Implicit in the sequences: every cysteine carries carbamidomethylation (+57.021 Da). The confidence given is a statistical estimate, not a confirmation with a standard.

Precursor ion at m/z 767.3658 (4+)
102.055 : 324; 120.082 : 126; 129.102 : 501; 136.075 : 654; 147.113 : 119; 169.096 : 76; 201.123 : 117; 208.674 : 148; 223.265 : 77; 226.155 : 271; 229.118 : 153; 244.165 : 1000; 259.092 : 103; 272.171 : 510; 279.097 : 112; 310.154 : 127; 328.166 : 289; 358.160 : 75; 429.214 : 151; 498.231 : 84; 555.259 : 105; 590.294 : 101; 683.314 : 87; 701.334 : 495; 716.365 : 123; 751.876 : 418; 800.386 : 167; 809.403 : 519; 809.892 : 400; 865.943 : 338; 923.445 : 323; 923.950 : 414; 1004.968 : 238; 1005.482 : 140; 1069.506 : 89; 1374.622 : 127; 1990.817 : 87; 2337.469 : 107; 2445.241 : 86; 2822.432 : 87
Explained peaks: y1 +K (147.113); y2 +P (244.165); y12^2+ (716.365); y13^2+ +A (751.876); y14^2+ +D (809.403); y15^2+ +L (865.943); y16^2+ +D (923.445); y17^2+ +Y (1004.968); y18^2+ +E (1069.506); b2 +[+42.0106]-VW (328.166); b3 +T (429.214); b6 +SGQ (701.334); b7 +V (800.386); y1-H2O (129.102); y2-H2O (226.155); b2-H2O (310.154); b4-H2O (498.231); b5-H2O (555.259); b6-H2O (683.314); VE-CO internal (201.123); VE internal (229.118); EE internal (259.092); YD internal (279.097); VEE internal (358.160); immonium E (102.055); immonium Y (136.075); y16^2+ M+1 (923.950)
Sequences that fit:
1. [+42.0106]-VWTSGQVEEYDLDADDINSRVEMKPK (90%)
PTMs: acetylation on the N-terminus
Elemental formula: C132H204N34O48S
Calculated mass: 3065.4288 Da
Bonds covered: 13 of 25
Precursor neutral mass: 3065.434 Da
Residues whose order the peaks leave open: V1-W2, S4-Q6, D15-K24

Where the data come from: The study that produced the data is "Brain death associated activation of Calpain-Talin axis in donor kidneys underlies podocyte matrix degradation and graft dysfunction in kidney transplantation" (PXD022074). Organism: Homo sapiens. Peptides were generated by digestion with trypsin. The mass spectrometer was Q Exactive HF.